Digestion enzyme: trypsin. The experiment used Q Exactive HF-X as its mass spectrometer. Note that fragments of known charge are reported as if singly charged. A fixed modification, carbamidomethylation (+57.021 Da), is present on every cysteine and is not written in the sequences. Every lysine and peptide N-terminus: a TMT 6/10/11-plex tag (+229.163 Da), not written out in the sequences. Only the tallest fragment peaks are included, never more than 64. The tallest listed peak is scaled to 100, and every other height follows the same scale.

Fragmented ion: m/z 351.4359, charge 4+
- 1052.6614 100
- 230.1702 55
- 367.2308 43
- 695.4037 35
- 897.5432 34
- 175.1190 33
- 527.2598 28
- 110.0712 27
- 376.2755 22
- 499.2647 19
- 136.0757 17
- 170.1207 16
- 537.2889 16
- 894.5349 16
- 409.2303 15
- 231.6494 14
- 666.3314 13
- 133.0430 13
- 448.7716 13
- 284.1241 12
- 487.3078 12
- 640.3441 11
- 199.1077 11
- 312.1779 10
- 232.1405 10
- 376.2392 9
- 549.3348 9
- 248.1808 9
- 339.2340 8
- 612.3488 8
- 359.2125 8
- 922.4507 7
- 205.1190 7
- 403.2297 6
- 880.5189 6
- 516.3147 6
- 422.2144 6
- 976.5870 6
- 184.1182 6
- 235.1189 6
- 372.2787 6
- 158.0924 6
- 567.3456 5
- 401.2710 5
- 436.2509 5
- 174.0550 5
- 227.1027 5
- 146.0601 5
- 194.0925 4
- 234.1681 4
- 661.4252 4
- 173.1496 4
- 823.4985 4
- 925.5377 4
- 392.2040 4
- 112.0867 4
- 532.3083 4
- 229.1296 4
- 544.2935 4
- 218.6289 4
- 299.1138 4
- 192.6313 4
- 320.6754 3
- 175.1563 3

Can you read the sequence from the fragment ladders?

The precursor sits at m/z 351.4359 with charge 4+, so the neutral mass is 1401.714 Da.

The y series is read from the C-terminus and starts from water plus a proton (19.018):
y1 175.1190: +156.1012 = R
y2 312.1779: +137.0589 = H
y3 409.2303: +97.0524 = P
y(n) 537.2889: +128.0586 = a mass that would fit Q, or A + G
y(n) 666.3314: +129.0425 = E
Taking the last y ion from MH+ leaves 736.39 = unidentified residues

Series: b; read from: N-terminus; start: a proton (1.007):
b1 367.2308: +366.2235 = H with the terminal +229.16
b2 527.2598: +160.0290 = C(+57.02)
b3 640.3441: +113.0843 = L/I

Between the cleavages of b 640.3441 and y 666.3314, by the precursor mass: 97.05 = P

So far the sequence reads HCLPE<gap 128.0586>PHR, with masses in place of the unread parts. L stands for leucine or isoleucine, which have the same mass.

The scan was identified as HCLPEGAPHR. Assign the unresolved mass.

128.0586 = GA (calculated 128.059)
Its calculated mass is 1401.714 Da, and the precursor gives 1401.714.

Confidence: secure
Labelled peaks: 175.1190 is y1 +R, 312.1779 is y2 +H, 409.2303 is y3 +P, 205.1190 is y3^2+, 537.2889 is y5 +GA, 666.3314 is y6 +E, 367.2308 is b1 +H, 184.1182 is b1^2+, 527.2598 is b2 +C, 640.3441 is b3 +L, 320.6754 is b3^2+, 158.0924 is y1-NH3, 392.2040 is y3-NH3, 339.2340 is a1, 499.2647 is a2, 612.3488 is a3, 284.1241 is int PEG, 110.0712 is immonium H, 112.0867 is immonium R-NH3, 133.0430 is immonium C(cam), 230.1702 is cleaved tag